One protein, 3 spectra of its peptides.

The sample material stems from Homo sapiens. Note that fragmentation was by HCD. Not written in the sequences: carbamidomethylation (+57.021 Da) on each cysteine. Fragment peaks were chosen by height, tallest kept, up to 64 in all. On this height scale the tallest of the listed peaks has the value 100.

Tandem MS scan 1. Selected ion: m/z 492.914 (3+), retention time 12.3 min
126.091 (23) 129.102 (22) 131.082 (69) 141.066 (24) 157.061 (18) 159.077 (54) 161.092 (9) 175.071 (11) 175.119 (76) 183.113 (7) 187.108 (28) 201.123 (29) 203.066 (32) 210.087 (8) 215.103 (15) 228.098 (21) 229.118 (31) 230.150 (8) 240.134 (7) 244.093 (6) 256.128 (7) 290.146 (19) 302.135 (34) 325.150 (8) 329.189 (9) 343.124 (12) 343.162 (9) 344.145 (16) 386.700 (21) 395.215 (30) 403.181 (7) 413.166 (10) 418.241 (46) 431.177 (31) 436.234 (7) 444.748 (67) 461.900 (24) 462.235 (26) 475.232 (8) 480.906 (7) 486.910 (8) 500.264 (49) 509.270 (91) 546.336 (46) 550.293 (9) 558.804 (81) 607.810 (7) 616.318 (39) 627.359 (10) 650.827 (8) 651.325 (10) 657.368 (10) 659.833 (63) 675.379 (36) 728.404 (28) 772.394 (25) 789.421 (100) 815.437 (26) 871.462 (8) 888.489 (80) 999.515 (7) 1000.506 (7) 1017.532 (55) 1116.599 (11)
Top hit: GTSDVEVNEKKDR (prob. 0.99)
Annotated peaks: 175.119 y1, 290.146 y2, 418.241 y3, 546.336 y4, 675.379 y5, 789.421 y6, 395.215 y6++, 888.489 y7, 444.748 y7++, 1017.532 y8, 509.270 y8++, 1116.599 y9, 558.804 y9++, 616.318 y10++, 659.833 y11++, 159.077 b2, 657.368 y5-H2O, 329.189 y5-H2O++, 772.394 y6-NH3, 386.700 y6-NH3++, 871.462 y7-NH3, 436.234 y7-NH3++, 999.515 y8-H2O, 1000.506 y8-NH3, 500.264 y8-H2O++, 550.293 y9-NH3++, 607.810 y10-NH3++, 650.827 y11-H2O++, 651.325 y11-NH3++, 141.066 b2-H2O, 228.098 b3-H2O, 343.124 b4-H2O, 131.082 a2, 486.910 parent-H2O+++, 175.071 internal SD-CO, 187.108 internal DV-CO, 201.123 internal VE-CO, 203.066 internal SD, 215.103 internal DV, 229.118 internal VE, 244.093 internal NE, 302.135 internal SDV, 325.150 internal EVN-H2O, 343.162 internal EVN, 344.145 internal DVE, 403.181 internal TSDV, 431.177 internal SDVE

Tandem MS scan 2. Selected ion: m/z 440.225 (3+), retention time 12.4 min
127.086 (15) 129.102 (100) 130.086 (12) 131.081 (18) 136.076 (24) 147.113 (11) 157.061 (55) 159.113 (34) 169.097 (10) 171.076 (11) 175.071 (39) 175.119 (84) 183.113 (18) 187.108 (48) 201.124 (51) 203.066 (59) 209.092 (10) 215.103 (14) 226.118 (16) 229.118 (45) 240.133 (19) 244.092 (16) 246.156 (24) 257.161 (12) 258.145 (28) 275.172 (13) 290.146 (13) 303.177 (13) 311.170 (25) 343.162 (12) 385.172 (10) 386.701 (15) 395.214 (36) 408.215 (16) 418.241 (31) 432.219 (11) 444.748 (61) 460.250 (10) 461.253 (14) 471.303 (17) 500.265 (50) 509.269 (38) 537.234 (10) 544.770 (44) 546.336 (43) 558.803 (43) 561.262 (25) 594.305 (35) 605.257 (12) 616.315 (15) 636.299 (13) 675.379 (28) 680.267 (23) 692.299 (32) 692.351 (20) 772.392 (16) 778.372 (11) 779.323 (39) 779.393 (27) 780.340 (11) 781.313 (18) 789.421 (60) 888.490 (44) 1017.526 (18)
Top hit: SDVEVNEKKDR (prob. 0.99)
Annotated peaks: 175.119 y1, 290.146 y2, 418.241 y3, 546.336 y4, 675.379 y5, 789.421 y6, 395.214 y6++, 888.490 y7, 444.748 y7++, 1017.526 y8, 509.269 y8++, 558.803 y9++, 616.315 y10++, 203.066 b2, 772.392 y6-NH3, 386.701 y6-NH3++, 500.265 y8-H2O++, 175.071 a2, 343.162 internal EVN

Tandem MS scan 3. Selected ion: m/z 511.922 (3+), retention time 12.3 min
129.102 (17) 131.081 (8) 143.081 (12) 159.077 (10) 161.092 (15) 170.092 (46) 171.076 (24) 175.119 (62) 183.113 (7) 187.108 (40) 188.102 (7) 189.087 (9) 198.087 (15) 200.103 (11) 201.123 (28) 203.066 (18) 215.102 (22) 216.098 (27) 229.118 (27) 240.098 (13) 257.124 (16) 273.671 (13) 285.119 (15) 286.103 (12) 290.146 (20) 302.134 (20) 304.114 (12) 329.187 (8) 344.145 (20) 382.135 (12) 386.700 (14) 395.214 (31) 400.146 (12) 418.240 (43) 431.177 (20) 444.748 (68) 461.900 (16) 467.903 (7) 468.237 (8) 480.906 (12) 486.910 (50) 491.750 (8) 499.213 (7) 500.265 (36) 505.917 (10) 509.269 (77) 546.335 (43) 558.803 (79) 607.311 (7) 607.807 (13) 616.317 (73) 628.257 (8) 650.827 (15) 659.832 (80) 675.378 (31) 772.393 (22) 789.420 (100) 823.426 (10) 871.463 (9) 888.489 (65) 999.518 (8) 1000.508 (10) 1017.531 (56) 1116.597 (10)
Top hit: GGTSDVEVNEKKDR (prob. 0.99)
Annotated peaks: 175.119 y1, 290.146 y2, 418.240 y3, 546.335 y4, 273.671 y4++, 675.378 y5, 789.420 y6, 395.214 y6++, 888.489 y7, 444.748 y7++, 1017.531 y8, 509.269 y8++, 1116.597 y9, 558.803 y9++, 616.317 y10++, 659.832 y11++, 216.098 b3, 329.187 y5-H2O++, 772.393 y6-NH3, 386.700 y6-NH3++, 871.463 y7-NH3, 999.518 y8-H2O, 1000.508 y8-NH3, 500.265 y8-H2O++, 607.311 y10-H2O++, 607.807 y10-NH3++, 650.827 y11-H2O++, 198.087 b3-H2O, 285.119 b4-H2O, 400.146 b5-H2O, 499.213 b6-H2O, 628.257 b7-H2O, 188.102 a3, 505.917 parent-H2O+++, 131.081 internal GT-CO, 159.077 internal GT, 161.092 internal TS-CO, 171.076 internal TS-H2O, 187.108 internal DV-CO, 189.087 internal TS, 201.123 internal VE-CO, 203.066 internal SD, 215.102 internal DV, 229.118 internal VE, 286.103 internal TSD-H2O, 302.134 internal SDV, 304.114 internal TSD, 344.145 internal DVE, 431.177 internal SDVE

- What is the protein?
  60 kDa heat shock protein, mitochondrial (HSPD1, P10809).

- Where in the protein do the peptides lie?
  GGTSDVEVNEKKDR (407-420), GTSDVEVNEKKDR (408-420), SDVEVNEKKDR (410-420).

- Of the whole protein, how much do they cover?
  The sequence coverage is 14 of 573 residues, equal to 2%.